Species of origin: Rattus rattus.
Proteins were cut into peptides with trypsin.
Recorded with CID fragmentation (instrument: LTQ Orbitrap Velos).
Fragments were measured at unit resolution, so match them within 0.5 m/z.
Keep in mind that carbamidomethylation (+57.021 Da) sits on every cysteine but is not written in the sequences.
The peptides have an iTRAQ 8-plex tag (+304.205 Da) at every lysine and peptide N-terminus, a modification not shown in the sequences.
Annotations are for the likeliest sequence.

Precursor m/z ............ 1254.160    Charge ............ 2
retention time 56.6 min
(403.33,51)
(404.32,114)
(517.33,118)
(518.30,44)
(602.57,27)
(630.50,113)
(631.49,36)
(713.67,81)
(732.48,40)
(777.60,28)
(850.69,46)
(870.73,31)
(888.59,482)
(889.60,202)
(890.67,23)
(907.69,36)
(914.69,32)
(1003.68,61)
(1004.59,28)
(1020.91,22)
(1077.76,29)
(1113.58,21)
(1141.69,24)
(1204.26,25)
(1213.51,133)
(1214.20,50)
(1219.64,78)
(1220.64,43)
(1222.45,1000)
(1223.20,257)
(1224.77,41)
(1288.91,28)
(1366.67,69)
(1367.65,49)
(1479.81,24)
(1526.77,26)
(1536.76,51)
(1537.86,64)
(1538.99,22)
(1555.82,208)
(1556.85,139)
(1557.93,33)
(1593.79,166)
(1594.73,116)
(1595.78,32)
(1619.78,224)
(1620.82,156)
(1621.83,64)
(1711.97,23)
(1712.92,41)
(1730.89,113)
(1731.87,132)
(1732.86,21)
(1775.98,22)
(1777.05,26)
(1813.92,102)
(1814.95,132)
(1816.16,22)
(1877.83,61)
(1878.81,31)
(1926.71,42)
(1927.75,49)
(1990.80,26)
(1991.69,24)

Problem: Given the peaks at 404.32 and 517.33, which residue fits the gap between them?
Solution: The match is leucine or isoleucine (L/I): gap 113.01, residue mass 113.08.

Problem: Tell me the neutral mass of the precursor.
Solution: 2506.305 Da, the result of (m/z minus 1.00728) times 2.

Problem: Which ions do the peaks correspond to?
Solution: y3 = 403.33; b1 = 404.32; b2 = 517.33; y4 = 518.30; a3 = 602.57; b3 = 630.50; y6 = 732.48; b4 = 777.60; y8 = 888.59; y8 isotope = 889.60; b5 = 914.69; y9 = 1003.68; y9 isotope = 1004.59; b8 = 1141.69; y11 = 1219.64; y11 isotope = 1220.64; b9 = 1288.91; y12 = 1366.67; y12 isotope = 1367.65; y13 = 1479.81; y14 = 1536.76; y15 = 1593.79; y15 isotope = 1594.73; b12 = 1619.78; b12 isotope = 1620.82; y16-H2O = 1712.92; y16 = 1730.89; y16 isotope = 1731.87; b14 = 1775.98; b14 isotope = 1777.05; y17 = 1877.83; y17 isotope = 1878.81

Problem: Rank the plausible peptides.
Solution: VLIM[Oxidation]HGGLFSEDGVTLDDIR, firm, 99%

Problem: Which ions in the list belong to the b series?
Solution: b1, b2, b3, b4, b5, b8, b9, b12 and b14.

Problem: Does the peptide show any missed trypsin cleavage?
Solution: Missed sites: 0.